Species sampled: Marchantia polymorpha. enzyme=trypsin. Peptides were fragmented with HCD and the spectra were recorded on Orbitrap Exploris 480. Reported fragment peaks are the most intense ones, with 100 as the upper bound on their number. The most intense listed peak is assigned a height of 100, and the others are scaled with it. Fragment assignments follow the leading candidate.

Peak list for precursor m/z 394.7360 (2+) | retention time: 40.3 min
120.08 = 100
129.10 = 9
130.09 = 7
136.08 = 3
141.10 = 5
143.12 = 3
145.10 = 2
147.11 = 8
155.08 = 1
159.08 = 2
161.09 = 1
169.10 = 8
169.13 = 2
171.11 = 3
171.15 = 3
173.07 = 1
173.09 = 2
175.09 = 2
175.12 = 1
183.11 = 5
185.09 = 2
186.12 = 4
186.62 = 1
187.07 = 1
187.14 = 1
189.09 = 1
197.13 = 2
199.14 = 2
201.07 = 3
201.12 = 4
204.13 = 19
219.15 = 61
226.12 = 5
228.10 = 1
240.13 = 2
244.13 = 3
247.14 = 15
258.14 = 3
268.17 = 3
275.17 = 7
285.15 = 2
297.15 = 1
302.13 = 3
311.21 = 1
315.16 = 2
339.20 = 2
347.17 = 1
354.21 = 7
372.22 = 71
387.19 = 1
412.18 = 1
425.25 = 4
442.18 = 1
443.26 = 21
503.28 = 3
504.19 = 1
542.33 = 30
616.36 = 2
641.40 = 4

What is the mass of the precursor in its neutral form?
787.457 Da, i.e. (m/z − 1.00728) × 2.

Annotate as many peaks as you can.
120.08 imm F, 129.10 y1-H2O+, 130.09 y1-NH3+, 141.10 internal-AP-CO, 143.12 internal-VA-CO, 147.11 y1+, 169.10 internal-AP, 171.11 internal-VA, 171.15 internal-VV-CO, 186.12 y2-H2O+, 186.62 y4++, 199.14 internal-VV, 204.13 y2+, 219.15 a2+, 226.12 internal-PAG, 240.13 internal-APA, 247.14 b2+, 258.14 y3-NH3+, 268.17 internal-VAP, 275.17 y3+, 297.15 internal-APAG, 339.20 internal-VAPA, 354.21 y4-H2O+, 372.22 y4+, 443.26 y5+, 542.33 y6+, 641.40 y7+

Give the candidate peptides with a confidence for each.
FVVAPAGK - 99%

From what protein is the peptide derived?
CRAL-TRIO domain-containing protein (AXG93_1838s1060, A0A176WI20), residues 512 to 519; it is shared, with other genes numbering 1.

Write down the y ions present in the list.
y1, y2, y3, y4, y5, y6 and y7.

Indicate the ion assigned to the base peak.
You are looking at imm F at m/z 120.08, which corresponds to the immonium ion of phenylalanine.

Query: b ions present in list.
b2.